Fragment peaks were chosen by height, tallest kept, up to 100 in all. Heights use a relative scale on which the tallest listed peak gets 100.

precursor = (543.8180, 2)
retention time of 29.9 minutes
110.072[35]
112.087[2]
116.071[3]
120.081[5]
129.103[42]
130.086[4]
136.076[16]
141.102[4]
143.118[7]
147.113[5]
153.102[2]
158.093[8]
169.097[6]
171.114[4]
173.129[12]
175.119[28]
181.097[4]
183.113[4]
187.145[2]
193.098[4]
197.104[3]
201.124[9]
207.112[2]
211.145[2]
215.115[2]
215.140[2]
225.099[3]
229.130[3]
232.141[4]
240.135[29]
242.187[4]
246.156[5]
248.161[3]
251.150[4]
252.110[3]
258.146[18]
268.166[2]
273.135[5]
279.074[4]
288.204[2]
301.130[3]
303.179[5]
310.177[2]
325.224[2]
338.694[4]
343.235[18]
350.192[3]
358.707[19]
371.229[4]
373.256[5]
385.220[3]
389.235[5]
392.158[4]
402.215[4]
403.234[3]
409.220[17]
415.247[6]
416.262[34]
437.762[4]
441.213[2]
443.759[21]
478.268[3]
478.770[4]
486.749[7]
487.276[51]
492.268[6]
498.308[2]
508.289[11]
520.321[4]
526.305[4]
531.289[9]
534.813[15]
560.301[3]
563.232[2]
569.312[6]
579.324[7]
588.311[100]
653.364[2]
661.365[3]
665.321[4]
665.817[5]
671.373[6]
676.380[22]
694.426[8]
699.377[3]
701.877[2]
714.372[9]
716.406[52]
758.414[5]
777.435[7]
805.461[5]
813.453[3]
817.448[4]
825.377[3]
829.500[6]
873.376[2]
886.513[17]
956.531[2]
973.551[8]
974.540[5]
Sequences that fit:
1. LSGLKGDLAGR (secure, 99%)
Molecular formula: C46H83N15O15
Error: +2.0 ppm
Share of listed intensity explained: 57%
Species: Homo sapiens
Measured neutral mass: 1085.621 Da
Order taken from the database: none
Ions assigned: {"175.119": "y1", "232.141": "y2", "303.179": "y3", "416.262": "y4", "531.289": "y5", "588.311": "y6", "716.406": "y7", "358.707": "y7^2", "415.247": "y8^2", "886.513": "y9", "443.759": "y9^2", "973.551": "y10", "487.276": "y10^2", "201.124": "b2", "258.146": "b3", "371.229": "b4", "671.373": "b7", "158.093": "y1-17", "215.115": "y2-17", "699.377": "y7-17", "350.192": "y7-17^2", "478.268": "y10-18^2", "183.113": "b2-18", "240.135": "b3-18", "653.364": "b7-18", "173.129": "a2", "343.235": "a4", "534.813": "parent-18^2", "143.118": "internal-GL-28", "171.114": "internal-GL", "242.187": "internal-LK", "112.087": "R-17 immonium", "478.770": "y10-18^2 isotope"}

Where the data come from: Material from Homo sapiens was analysed. The technique used to fragment the peptides was HCD.